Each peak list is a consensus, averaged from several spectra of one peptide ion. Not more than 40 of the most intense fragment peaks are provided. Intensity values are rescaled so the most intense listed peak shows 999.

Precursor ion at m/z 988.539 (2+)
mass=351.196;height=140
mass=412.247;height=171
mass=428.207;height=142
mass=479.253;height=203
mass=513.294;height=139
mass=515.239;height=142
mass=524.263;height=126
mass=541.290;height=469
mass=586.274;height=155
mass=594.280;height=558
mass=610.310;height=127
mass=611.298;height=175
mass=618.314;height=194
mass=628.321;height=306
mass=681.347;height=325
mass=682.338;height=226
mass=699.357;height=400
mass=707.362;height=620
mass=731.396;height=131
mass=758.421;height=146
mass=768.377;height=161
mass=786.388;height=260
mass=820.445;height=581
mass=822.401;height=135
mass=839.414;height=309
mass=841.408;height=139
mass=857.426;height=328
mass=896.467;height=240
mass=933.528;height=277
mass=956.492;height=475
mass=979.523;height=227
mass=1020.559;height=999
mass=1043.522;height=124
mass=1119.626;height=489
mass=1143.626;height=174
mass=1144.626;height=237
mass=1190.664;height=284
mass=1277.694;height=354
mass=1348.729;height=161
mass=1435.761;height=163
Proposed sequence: ALINESASAVSLLLDQGFK (0.99)
Modified residues: none
Cleavages seen: 14 of 18
Fragment assignments:
mass=351.196;height=140 (y3)
mass=412.247;height=171 (b4)
mass=428.207;height=142 (?)
mass=479.253;height=203 (y4)
mass=513.294;height=139 (a5)
mass=515.239;height=142 (?)
mass=524.263;height=126 (b5-NH3)
mass=541.290;height=469 (b5)
mass=586.274;height=155 (?)
mass=594.280;height=558 (y5)
mass=610.310;height=127 (b6-H2O)
mass=611.298;height=175 (b6-NH3)
mass=618.314;height=194 (?)
mass=628.321;height=306 (b6)
mass=681.347;height=325 (b7-H2O)
mass=682.338;height=226 (b7-NH3)
mass=699.357;height=400 (b7)
mass=707.362;height=620 (y6)
mass=731.396;height=131 (?)
mass=758.421;height=146 (?)
mass=768.377;height=161 (b8-H2O)
mass=786.388;height=260 (b8)
mass=820.445;height=581 (y7)
mass=822.401;height=135 (?)
mass=839.414;height=309 (b9-H2O)
mass=841.408;height=139 (?)
mass=857.426;height=328 (b9)
mass=896.467;height=240 (y17^2)
mass=933.528;height=277 (y8)
mass=956.492;height=475 (b10)
mass=979.523;height=227 (p-H2O^2)
mass=1020.559;height=999 (y9)
mass=1043.522;height=124 (b11)
mass=1119.626;height=489 (y10)
mass=1143.626;height=174 (?)
mass=1144.626;height=237 (?)
mass=1190.664;height=284 (y11)
mass=1277.694;height=354 (y12)
mass=1348.729;height=161 (y13)
mass=1435.761;height=163 (y14)

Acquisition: The sample comes from Zea mays. The spectra were recorded with CID fragmentation.